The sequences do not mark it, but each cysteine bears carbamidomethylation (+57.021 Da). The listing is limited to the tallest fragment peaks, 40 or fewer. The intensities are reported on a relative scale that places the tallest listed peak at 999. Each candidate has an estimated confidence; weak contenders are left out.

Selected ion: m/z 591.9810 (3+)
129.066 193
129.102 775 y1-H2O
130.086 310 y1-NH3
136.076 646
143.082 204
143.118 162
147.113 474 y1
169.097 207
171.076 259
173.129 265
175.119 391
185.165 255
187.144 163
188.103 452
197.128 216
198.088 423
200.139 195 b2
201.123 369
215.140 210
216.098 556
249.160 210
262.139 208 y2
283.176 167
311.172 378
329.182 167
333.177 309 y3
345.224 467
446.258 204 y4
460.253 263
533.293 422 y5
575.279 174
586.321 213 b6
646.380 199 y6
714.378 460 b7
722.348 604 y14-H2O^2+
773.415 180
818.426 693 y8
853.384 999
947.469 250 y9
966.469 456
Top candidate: AKLDSAQLEGDLSLADK (99%)
Modifications: none
Formula: C75H128N20O29
Calculated mass: 1772.9156 Da
Precursor mass error: +3.1 ppm
Bonds covered: 11 of 16
Precursor neutral mass: 1772.921 Da
Stretches of unproven order: A1-K2, L3-A6, G10-D11

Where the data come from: Biological source: Homo sapiens. The proteins had been digested by trypsin. Precursors were fragmented using HCD.